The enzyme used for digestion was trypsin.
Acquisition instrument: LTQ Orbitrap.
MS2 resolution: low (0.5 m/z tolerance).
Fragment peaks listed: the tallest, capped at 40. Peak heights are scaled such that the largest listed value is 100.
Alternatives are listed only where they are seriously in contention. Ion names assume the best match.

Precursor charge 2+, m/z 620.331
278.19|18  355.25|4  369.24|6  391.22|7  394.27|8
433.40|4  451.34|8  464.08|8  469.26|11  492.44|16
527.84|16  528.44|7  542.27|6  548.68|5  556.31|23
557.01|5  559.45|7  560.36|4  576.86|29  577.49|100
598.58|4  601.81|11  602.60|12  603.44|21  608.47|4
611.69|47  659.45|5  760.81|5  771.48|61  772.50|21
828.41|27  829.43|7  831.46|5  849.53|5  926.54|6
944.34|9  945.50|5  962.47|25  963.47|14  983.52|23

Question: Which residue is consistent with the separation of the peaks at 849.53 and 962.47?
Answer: A residue mass of 113.08, that of leucine or isoleucine (L/I), matches the observed gap of 112.94.

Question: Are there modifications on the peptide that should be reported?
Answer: Yes, the following: a heavy SILAC label on R12.

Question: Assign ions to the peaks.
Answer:
577.49 → y4
771.48 → y6
611.69 → precursor-H2O²⁺
828.41 → y7
962.47 → b10
556.31 → y10²⁺
772.50 → y6 M+1
278.19 → y2
527.84 → y9²⁺
963.47 → b10 M+1
469.26 → b6
944.34 → b10-H2O
451.34 → b6-H2O
394.27 → b5-H2O
391.22 → y3
559.45 → y4-H2O
829.43 → y7 M+1
945.50 → b10-H2O M+1
831.46 → b9-H2O
849.53 → b9

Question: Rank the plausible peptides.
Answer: AGGPEGPPWLPR(+6)
Match probability: 99%

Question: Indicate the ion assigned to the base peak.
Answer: m/z 577.49 is due to y4, that is, the last 4 residues (WLPR), charge 1+.